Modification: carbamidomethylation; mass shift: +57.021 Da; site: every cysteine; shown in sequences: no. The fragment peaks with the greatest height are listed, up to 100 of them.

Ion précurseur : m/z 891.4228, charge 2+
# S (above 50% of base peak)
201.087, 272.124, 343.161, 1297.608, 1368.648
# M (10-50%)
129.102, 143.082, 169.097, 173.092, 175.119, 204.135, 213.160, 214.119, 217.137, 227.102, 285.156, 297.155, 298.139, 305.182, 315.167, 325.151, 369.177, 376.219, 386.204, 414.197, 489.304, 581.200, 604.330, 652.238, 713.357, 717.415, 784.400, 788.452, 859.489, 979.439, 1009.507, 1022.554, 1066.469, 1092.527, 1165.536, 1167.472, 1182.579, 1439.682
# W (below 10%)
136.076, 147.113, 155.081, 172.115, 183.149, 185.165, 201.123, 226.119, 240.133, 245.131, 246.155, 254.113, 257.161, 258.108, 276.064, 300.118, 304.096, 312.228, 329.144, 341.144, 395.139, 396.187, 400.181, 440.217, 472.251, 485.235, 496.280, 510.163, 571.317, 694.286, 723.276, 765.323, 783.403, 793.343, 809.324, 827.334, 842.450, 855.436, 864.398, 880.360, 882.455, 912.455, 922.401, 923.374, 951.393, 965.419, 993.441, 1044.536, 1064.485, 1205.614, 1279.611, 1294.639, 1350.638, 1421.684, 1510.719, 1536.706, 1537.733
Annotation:
  147.113 y1 +K
  204.135 y2 +G
  305.182 y3 +T
  376.219 y4 +A
  489.304 y5 +L
  604.330 y6 +D
  717.415 y7 +L
  788.452 y8 +A
  859.489 y9 +A
  1022.554 y10 +Y
  1182.579 y11 +C
  1297.608 y12 +D
  1368.648 y13 +A
  1439.682 y14 +A
  1510.719 y15 +A
  201.087 b2 +AE
  272.124 b3 +A
  343.161 b4 +A
  414.197 b5 +A
  485.235 b6 +A
  129.102 y1-H2O
  1350.638 y13-H2O
  1421.684 y14-H2O
  254.113 b3-H2O
  325.151 b4-H2O
  396.187 b5-H2O
  173.092 a2
  315.167 a4
  386.204 a5
  143.082 internal AA
  214.119 internal AAA
  258.108 internal AAD
  276.064 internal DC
  285.156 internal AAAA
  329.144 internal AAAD
  395.139 internal CYA
  510.163 internal ADCY
  136.076 Imm-Y
Candidate sequences:
#1 AEAAAADCYAALDLATGK, firm
Calculated mass: 1780.8302 Da
Precursor mass error: +0.5 ppm
Share of listed intensity explained: 63%
Protein match: Ribosome hibernation promoting factor (hpf, Q0RR58)
Location: 72-89
Protein's organism: Frankia alni
Observed mass: 1780.831 Da
Probable second peptide in the scan: RDDGYGYGPADPLGLDPGAAPAGSPER, 3+, precursor 891.08. Ions: y1 175.119, y7 713.357, y8 784.400, b7 827.334, y9 855.436, y10 912.455, y11 1009.507, b11 1167.472, y14 1294.639

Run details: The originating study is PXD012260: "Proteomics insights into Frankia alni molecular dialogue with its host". The material is from Frankia alni ACN14a. Sample details: strain: ACN14a. The proteins underwent trypsin digestion. The instrument was Q Exactive.